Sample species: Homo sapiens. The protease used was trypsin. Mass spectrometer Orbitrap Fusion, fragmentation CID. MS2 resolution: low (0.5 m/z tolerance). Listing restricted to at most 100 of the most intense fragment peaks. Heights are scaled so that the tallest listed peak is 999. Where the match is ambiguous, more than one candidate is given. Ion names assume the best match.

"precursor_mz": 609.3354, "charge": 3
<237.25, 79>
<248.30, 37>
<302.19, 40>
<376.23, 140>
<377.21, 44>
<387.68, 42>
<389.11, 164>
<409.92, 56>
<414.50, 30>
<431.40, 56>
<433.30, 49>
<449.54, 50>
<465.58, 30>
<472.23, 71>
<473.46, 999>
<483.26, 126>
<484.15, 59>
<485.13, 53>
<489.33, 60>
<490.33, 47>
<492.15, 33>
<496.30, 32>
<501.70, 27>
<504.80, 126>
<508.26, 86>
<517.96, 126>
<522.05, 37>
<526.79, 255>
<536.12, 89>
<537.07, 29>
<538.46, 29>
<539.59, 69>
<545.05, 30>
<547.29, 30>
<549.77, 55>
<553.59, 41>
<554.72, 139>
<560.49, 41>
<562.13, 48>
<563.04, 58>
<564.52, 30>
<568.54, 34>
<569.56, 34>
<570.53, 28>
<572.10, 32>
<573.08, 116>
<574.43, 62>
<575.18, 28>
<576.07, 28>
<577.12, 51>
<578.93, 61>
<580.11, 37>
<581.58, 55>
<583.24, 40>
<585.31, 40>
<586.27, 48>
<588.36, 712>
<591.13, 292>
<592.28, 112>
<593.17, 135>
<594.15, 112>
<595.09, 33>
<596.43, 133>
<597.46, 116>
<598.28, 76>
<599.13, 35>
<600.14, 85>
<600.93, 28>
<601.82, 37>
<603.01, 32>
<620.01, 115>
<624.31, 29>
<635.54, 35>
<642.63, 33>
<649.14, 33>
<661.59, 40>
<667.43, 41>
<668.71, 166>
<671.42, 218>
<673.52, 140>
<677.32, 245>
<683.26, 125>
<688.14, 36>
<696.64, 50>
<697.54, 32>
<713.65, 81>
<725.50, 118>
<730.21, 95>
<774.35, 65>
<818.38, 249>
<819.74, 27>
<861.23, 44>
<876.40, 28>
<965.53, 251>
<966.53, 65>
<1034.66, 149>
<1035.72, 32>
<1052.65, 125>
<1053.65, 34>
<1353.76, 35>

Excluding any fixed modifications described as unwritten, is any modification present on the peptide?
Yes. Modification list: a TMT 6/10/11-plex tag on the N-terminus and a TMT 6/10/11-plex tag on K11.

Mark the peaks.
376.23: y1 | 473.46: y2 | 588.36: y3 | 774.35: y4 | 431.40: y5++ | 504.80: y6++ | 671.42: b4 | 818.38: b5 | 965.53: b6 | 483.26: b6++ | 1052.65: b7 | 526.79: b7++ | 620.01: b8++ | 1353.76: b9 | 677.32: b9++ | 517.96: b7-H2O++ | 377.21: y1 M+1 | 966.53: b6 M+1 | 1053.65: b7 M+1

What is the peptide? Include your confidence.
(tmt)-DLNVFFSWDPK(tmt)
Reliability: 99%

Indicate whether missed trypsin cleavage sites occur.
There are none.

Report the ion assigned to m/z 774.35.
m/z: 774.35 | Ion: y4 | Description: the last 4 residues (WDPK), charge 1+

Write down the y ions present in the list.
y1, y2, y3, y4, y5 and y6.

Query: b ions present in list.
b4, b5, b6, b7, b8 and b9.